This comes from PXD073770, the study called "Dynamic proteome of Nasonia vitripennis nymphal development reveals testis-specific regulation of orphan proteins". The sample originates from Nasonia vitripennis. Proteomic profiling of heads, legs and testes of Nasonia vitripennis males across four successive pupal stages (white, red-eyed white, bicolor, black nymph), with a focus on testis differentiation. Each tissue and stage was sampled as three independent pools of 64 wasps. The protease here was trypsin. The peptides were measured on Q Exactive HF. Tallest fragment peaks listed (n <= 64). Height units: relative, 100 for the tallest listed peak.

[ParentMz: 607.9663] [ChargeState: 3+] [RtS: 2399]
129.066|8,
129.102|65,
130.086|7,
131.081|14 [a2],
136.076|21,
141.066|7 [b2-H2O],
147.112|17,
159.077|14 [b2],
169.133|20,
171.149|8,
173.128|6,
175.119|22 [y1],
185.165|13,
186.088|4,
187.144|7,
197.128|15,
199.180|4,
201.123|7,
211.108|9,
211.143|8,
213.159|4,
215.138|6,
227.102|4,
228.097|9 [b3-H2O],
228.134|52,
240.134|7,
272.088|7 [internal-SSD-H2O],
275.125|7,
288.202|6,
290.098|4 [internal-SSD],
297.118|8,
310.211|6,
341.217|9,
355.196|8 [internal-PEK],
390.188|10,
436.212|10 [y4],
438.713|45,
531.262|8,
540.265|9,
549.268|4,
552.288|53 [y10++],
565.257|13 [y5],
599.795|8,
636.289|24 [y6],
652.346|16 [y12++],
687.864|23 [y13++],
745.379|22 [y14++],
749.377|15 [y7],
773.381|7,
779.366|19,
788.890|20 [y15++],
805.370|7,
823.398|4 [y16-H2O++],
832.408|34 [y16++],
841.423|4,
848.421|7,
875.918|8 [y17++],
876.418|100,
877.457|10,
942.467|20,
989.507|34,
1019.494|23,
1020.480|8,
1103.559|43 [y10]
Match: ASSSDASLPEKLAESSSR
Confidence: 99%
Modifications: none | Calculated monoisotopic mass: 1820.8752 Da | Share of listed intensity explained: 36% | Backbone bonds with an ion: 12 of 17 | Stretches of unproven order: S7-L8, P9-K11